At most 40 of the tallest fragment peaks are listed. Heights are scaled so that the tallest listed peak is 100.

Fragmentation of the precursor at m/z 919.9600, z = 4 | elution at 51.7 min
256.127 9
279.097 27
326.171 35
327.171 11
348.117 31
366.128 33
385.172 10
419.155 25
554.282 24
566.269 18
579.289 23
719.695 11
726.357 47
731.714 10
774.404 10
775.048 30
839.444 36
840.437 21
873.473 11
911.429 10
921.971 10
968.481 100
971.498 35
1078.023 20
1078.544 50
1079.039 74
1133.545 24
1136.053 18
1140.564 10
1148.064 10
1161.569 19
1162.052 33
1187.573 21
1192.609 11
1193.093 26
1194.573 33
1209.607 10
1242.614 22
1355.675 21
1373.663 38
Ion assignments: {"971.498": "y8", "1187.573": "y10 +SE", "1373.663": "y11 +W", "921.971": "y15(2+)", "1078.544": "y18(2+) +PES", "1136.053": "y19(2+) +D", "1192.609": "y20(2+) +L", "579.289": "b5", "726.357": "b6 +F", "839.444": "b7 +L", "968.481": "b8 +E", "1194.573": "b10 +PE", "326.171": "int. PEV", "554.282": "int. PEVLD", "1079.039": "y18(2+) 13C"}
Putative peptide: EAHQLFLEPEVLDPESVELKWSEPNEEELIK, probability 0.90
Calculated mass: 3675.8196 Da
Error: -2.4 ppm
Bond coverage: 12 of 30
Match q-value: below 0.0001
Residues whose order the peaks leave open: E1-L5, P9-E10, P14-S16, V17-K20, S22-E23, P24-K31

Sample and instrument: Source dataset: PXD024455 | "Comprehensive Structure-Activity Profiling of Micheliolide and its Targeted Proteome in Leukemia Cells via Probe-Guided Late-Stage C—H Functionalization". Species: Homo sapiens. Conditions of this sample: strain: M9-ENL1; material: cell lysate; extract: neutravidin pull-down with biotinylated micheliolide probe. Digestion enzyme: trypsin. MS/MS on Q Exactive Plus, fragmentation by HCD.